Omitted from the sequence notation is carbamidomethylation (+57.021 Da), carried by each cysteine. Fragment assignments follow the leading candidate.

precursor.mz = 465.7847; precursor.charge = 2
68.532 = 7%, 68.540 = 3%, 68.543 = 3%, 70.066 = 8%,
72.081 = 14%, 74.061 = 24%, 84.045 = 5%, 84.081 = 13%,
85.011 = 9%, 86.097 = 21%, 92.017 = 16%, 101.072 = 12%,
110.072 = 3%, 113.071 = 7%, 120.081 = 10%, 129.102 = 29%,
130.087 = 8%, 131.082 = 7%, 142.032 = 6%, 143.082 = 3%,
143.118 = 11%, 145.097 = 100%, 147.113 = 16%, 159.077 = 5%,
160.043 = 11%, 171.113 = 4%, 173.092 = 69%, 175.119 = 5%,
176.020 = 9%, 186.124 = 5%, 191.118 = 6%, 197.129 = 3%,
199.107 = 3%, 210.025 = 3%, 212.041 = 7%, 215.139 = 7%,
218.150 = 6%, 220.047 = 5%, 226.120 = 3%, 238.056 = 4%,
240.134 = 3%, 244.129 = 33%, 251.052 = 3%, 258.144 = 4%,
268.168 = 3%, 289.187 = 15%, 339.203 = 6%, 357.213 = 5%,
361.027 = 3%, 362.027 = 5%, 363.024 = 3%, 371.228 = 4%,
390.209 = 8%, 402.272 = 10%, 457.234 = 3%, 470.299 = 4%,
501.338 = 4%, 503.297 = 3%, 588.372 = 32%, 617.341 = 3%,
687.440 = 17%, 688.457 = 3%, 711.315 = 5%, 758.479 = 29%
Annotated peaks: {"145.097": "a2", "173.092": "b2", "244.129": "b3", "588.372": "y6", "129.102": "y1-H2O", "758.479": "y8", "74.061": "a1", "86.097": "imm L/I", "687.440": "y7", "147.113": "y1", "289.187": "y3", "72.081": "imm V", "84.081": "imm K-NH3", "143.118": "internal-AV-CO", "402.272": "y4", "130.087": "y1-NH3", "218.150": "y2", "357.213": "internal-AVSV", "171.113": "internal-AV", "371.228": "y8-NH3++", "258.144": "internal-AVS", "501.338": "y5", "240.134": "internal-AVS-H2O", "226.120": "b3-H2O", "143.082": "internal-AA"}
Suggested sequence: TAAVSVIAAK
P(correct): 99%
Elemental formula: C41H75N11O13
Precursor error: +0.3 ppm
Intensity explained: 68%
Backbone bonds with an ion: 8 of 9
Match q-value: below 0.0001
Measured neutral mass: 929.555 Da

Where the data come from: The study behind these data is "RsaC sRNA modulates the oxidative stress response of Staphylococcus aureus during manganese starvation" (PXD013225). Source species: Staphylococcus aureus. Sample conditions: material: cytoplasmic proteins; method: label-free nanoLC-MS/MS. The enzyme used for digestion was trypsin.